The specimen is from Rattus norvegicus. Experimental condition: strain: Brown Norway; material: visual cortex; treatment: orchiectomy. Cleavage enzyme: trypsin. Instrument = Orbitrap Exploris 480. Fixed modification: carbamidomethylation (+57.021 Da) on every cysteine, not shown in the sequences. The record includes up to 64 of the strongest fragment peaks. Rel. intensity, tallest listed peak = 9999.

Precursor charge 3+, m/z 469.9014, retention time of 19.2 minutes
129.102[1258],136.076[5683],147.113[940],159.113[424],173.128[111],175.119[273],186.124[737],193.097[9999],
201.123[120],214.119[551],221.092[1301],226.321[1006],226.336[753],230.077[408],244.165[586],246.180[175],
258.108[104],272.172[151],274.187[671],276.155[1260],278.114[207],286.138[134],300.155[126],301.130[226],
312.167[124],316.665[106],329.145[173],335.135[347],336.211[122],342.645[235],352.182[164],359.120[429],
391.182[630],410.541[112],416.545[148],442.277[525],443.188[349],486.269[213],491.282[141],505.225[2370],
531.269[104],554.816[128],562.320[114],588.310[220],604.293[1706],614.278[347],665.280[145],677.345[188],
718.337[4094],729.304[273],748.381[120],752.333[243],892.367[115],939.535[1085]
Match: RKMDEADASSAVK
Match confidence: fairly confident, 90%
Modifications: none | Monoisotopic mass: 1406.6824 Da | Mass error: -0.0 ppm | Explained intensity: 8% | Cleavages seen: 8 of 12 | Taxon: Rattus norvegicus | Precursor neutral mass: 1406.682 Da | Order taken from the database: R1-D4
Assignments: y1 = 147.113 | y2 = 246.180 | y3^2 = 159.113 | y5 = 491.282 | y6 = 562.320 | y7 = 677.345 | y8 = 748.381 | b4 = 531.269 | y1-H2O = 129.102
Likely interfering peptide: GYNVNDEK/2 at m/z 469.71, with b2 = 221.092 | y2 = 276.155 | b3 = 335.135 | y3 = 391.182 | y4 = 505.225 | y5 = 604.293 | y6 = 718.337